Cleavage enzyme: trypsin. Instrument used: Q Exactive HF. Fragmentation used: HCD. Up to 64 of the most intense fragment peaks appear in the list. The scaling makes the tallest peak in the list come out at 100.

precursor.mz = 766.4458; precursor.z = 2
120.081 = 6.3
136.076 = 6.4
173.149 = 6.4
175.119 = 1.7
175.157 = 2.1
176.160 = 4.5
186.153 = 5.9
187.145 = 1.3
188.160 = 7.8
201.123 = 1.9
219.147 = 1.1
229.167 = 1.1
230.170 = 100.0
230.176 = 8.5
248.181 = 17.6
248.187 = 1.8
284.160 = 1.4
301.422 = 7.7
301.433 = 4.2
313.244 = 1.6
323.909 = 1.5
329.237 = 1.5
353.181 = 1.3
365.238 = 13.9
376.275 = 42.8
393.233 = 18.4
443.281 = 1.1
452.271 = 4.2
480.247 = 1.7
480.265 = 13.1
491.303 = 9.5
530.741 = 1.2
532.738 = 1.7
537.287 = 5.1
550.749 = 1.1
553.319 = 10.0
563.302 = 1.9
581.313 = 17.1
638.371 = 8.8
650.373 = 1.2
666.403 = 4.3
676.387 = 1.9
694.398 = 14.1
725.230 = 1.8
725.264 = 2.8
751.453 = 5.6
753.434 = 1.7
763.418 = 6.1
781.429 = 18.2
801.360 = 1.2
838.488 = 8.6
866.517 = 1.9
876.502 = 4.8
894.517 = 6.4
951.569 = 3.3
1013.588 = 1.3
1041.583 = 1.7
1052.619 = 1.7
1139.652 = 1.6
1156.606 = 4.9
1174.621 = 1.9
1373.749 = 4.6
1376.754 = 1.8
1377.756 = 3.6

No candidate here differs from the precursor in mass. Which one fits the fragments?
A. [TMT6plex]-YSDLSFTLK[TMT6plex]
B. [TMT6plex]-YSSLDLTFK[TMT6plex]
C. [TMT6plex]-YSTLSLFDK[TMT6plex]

[TMT6plex]-YSTLSLFDK[TMT6plex] (C).

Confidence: 99%
Fragment annotation: 376.28 (y1+), 491.30 (y2+), 638.37 (y3+), 751.45 (y4+), 838.49 (y5+), 951.57 (y6+), 1052.62 (y7+), 1139.65 (y8+), 393.23 (b1+), 480.27 (b2+), 581.31 (b3+), 694.40 (b4+), 781.43 (b5+), 894.52 (b6+), 1041.58 (b7+), 1156.61 (b8+), 563.30 (b3-H2O+), 676.39 (b4-H2O+), 763.42 (b5-H2O+), 876.50 (b6-H2O+), 365.24 (a1+), 452.27 (a2+), 553.32 (a3+), 666.40 (a4+), 753.43 (a5+), 866.52 (a6+), 1013.59 (a7+), 201.12 (LS internal), 120.08 (imm F), 136.08 (imm Y), 230.17 (intact tag)